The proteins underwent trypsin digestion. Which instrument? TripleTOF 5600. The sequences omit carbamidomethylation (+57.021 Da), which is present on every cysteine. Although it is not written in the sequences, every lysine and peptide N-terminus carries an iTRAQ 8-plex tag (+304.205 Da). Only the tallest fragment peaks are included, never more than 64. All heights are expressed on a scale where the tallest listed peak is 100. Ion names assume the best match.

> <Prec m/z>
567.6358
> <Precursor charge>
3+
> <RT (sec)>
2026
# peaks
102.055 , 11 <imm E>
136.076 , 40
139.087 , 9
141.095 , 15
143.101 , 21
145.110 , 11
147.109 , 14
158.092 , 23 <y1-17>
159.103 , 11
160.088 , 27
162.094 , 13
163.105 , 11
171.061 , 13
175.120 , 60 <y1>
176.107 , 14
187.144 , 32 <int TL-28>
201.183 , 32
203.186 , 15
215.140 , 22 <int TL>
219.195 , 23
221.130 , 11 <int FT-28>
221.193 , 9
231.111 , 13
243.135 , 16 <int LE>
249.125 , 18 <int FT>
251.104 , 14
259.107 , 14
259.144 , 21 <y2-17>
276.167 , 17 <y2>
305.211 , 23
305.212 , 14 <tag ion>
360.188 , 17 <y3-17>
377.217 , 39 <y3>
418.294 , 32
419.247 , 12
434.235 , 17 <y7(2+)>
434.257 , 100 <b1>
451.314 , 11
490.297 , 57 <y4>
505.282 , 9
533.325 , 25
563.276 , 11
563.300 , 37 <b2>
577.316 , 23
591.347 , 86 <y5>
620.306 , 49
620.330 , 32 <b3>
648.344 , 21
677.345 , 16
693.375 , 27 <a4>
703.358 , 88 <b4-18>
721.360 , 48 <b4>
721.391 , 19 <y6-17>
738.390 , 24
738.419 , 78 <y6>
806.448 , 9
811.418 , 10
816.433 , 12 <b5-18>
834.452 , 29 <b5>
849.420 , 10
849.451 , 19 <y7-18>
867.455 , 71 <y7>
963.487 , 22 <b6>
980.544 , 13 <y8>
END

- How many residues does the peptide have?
  Residues: 12.

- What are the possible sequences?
    EEGTLEFTLTTR | confident

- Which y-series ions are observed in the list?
  y1, y2, y3, y4, y5, y6, y7 and y8.